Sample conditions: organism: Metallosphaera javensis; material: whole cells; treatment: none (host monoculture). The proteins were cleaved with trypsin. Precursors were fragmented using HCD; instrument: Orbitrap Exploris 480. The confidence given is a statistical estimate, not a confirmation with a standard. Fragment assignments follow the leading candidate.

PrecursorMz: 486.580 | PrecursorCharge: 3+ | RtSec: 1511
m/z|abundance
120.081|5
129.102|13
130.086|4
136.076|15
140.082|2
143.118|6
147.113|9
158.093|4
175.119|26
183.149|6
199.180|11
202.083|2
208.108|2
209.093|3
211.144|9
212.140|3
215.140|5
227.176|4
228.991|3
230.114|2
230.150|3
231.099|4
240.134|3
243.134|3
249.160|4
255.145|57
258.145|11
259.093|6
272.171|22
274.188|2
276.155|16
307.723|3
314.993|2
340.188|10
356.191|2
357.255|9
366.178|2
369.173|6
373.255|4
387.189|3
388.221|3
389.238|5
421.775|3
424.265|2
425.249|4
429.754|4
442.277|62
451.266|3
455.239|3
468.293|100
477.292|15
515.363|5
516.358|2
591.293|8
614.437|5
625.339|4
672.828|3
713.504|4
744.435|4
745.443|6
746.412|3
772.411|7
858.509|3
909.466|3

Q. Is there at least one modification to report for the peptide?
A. No, none to report.

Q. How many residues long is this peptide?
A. 12 residues in total.

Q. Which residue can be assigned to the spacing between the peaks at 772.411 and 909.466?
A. Measured gap 137.055 versus residue mass 137.059: a match to histidine (H).

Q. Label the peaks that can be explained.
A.
120.08	Imm-F
136.08	Imm-Y
158.09	y1-NH3
175.12	y1
249.16	a2
274.19	y2
373.26	y3
455.24	y7 2+
591.29	y10 2+
625.34	y5
672.83	y11 2+
772.41	y6
909.47	y7

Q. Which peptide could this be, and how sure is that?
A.
* LYSNAHFHDVVR, probability 0.99

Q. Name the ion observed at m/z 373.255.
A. You are looking at y3 at m/z 373.255, which corresponds to the last 3 residues (VVR), charge 1+.

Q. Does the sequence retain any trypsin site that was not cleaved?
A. None were missed.

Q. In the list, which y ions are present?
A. y1, y2, y3, y5, y6, y7, y10 and y11.